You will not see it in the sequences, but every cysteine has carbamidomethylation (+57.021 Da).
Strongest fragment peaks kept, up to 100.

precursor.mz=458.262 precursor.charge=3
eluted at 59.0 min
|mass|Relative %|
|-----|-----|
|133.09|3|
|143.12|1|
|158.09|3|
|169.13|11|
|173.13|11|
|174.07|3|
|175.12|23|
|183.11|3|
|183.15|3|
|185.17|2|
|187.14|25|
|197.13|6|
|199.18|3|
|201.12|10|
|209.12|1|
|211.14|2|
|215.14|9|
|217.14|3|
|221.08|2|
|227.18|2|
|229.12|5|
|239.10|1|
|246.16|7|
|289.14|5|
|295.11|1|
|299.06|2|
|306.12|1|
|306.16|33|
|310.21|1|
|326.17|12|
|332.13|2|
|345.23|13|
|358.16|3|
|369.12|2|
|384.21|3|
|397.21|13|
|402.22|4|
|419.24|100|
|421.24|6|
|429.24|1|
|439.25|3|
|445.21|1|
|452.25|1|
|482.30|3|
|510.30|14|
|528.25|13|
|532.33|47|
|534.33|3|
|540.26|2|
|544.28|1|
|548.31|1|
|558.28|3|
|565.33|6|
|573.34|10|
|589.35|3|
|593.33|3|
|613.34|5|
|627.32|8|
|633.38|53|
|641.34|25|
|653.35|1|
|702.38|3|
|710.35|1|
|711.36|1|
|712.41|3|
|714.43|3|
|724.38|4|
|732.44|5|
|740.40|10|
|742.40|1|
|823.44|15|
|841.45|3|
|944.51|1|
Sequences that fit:
1. LPVEAMVTILMR 0.99
PTMs: none
Intensity explained: 84%
Bond coverage: 10 of 11
Source protein: ATPase WRNIP1 (WRNIP1, Q96S55)
Measured neutral mass: 1371.764 Da
Residues whose order the peaks leave open: L1-P2
Assignments:
158.09 y1-17
169.13 PV-28 internal
173.13 VT-28 internal
175.12 y1
183.11 VT-18 internal
183.15 a2
187.14 TI-28 internal
197.13 PV internal
199.18 IL-28 internal
201.12 VT internal
211.14 b2
215.14 TI internal
227.18 IL internal
229.12 VE internal
289.14 y2-17
306.16 y2
310.21 b3
326.17 PVE internal
332.13 EAM internal
397.21 PVEA internal
402.22 y3-17
419.24 y3
421.24 b4-18
439.25 b4
482.30 a5
510.30 b5
528.25 PVEAM internal
532.33 y4
613.34 a6
627.32 PVEAMV internal
633.38 y5
641.34 b6
712.41 a7
714.43 y6-18
732.44 y6
740.40 b7
823.44 b8-18
841.45 b8

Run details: This sample is of Homo sapiens origin. The protein sample was treated with trypsin for digestion. Fragmentation mode: HCD.